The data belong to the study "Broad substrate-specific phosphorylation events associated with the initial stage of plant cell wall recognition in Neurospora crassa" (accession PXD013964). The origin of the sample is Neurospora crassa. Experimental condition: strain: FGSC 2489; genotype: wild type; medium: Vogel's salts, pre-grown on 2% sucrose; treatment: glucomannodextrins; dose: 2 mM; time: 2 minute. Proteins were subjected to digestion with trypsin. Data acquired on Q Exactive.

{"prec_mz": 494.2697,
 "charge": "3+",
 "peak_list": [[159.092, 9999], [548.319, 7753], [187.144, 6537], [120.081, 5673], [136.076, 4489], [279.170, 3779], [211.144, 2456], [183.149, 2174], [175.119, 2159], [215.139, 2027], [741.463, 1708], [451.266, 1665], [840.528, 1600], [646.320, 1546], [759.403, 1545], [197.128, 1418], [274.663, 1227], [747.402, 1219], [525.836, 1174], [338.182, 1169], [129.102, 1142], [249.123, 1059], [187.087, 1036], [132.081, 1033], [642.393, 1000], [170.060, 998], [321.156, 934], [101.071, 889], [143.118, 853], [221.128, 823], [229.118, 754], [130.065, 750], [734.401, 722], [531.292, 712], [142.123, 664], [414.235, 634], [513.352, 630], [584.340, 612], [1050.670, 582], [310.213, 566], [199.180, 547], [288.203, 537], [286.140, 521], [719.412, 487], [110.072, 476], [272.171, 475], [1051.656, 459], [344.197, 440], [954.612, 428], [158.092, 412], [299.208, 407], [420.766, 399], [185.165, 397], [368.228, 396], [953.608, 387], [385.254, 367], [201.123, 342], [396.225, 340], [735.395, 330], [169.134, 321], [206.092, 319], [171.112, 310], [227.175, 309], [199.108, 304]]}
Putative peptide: KAVDIGYWPLYR
Est. probability: 0.99
Not ruled out: none
Mods: none | Elemental formula: C72H105N17O17 | Calculated mass: 1479.7874 Da | Error: -0.1 ppm | Bond coverage: 8 of 11 | Protein match: Sulfite reductase [NADPH] subunit beta (cys-4, Q7S8U6) | Location: 708-719 | Taxon: Neurospora crassa | Observed mass: 1479.787 Da | Order not shown by the fragments: K1-V3, I5-G6
Assigned peaks: immonium Y at 136.076, y1-NH3 at 158.092, immonium W at 159.092, y1 at 175.119, b4-NH3++ at 199.108, y4++ at 274.663, int AVD at 286.140, b3 at 299.208, y2-NH3 at 321.156, y2 at 338.182, b4-H2O at 396.225, b4 at 414.235, y3 at 451.266, y4-NH3 at 531.292, y4 at 548.319, b6 at 584.340, a7 at 719.412, y5 at 734.401, b7 at 747.402